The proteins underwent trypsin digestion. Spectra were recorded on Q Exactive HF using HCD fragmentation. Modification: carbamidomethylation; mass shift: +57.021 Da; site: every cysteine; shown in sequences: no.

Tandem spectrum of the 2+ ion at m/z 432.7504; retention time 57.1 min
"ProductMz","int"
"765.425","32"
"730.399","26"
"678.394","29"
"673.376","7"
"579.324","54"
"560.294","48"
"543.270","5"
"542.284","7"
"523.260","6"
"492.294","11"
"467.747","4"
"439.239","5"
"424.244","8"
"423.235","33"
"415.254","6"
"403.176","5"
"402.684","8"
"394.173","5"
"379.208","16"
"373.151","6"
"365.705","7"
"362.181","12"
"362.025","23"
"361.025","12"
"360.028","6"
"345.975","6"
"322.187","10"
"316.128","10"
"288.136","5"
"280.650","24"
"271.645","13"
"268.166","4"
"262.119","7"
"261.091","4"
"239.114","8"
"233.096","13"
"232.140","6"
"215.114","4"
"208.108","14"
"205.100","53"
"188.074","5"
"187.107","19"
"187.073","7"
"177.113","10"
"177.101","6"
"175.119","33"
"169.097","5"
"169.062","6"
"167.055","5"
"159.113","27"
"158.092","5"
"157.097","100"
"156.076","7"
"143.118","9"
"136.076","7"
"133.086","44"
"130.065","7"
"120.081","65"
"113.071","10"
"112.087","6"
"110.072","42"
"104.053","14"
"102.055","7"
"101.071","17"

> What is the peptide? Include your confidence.
VSVSIFGR, 0.99

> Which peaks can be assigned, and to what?
120.08: F immonium
579.32: y5
175.12: y1
765.43: y7
678.39: y6
159.11: a2
187.11: b2
379.21: y3
362.18: y3-NH3
492.29: y4
112.09: R-NH3 immonium
232.14: y2
158.09: y1-NH3
169.10: b2-H2O
215.11: y2-NH3
268.17: b3-H2O

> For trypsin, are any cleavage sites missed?
Missed sites: 0.

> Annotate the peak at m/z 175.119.
Assignment for m/z 175.119: y1, i.e. the last residue (R), charge 1+.

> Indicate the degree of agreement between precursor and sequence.
We calculate m/z 432.7505, so the error is -0.3 ppm.

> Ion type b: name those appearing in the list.
b2.